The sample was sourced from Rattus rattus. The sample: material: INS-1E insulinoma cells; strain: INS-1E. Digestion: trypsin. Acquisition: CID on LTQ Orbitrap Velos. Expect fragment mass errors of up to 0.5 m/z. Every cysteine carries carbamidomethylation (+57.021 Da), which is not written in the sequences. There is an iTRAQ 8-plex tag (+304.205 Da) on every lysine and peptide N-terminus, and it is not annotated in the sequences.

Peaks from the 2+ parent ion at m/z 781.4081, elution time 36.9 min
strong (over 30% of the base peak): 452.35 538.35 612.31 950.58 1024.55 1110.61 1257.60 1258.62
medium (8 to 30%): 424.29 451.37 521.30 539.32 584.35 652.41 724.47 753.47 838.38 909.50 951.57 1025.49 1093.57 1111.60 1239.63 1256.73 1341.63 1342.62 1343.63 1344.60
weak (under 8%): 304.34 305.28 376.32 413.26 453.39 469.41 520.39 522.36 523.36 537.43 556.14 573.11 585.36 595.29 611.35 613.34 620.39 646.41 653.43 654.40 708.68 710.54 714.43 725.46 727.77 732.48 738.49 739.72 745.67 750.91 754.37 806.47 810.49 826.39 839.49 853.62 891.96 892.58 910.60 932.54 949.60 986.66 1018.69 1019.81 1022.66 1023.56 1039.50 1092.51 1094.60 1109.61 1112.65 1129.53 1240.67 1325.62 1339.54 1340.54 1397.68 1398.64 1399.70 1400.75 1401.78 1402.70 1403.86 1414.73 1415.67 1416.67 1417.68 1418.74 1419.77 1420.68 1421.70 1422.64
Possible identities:
* FCPEADSK [0.99]
Modified residues: only the fixed ones
Molecular formula: C54[13C]14H108N16[15N]2O21S
Backbone bonds with an ion: 6 of 7
Stretches of unproven order: P3-E4
Annotated peaks:
451.37 → y1+ +K
538.35 → y2+ +S
653.43 → y3+ +D
724.47 → y4+ +A
950.58 → y6+ +PE
1110.61 → y7+ +C
452.35 → b1+ +F
612.31 → b2+ +C
838.38 → b4+ +PE
909.50 → b5+ +A
1024.55 → b6+ +D
1111.60 → b7+ +S
520.39 → y2-H2O+
521.30 → y2-NH3+
932.54 → y6-H2O+
1092.51 → y7-H2O+
424.29 → a1+
584.35 → a2+
810.49 → a4+
1093.57 → b7-H2O+ or y7-NH3+
453.39 → b1+ M+1
522.36 → y2-NH3+ M+1
539.32 → y2+ M+1
613.34 → b2+ M+1
654.40 → y3+ M+1
725.46 → y4+ M+1
839.49 → b4+ M+1
910.60 → b5+ M+1
951.57 → y6+ M+1
1025.49 → b6+ M+1
1112.65 → b7+ M+1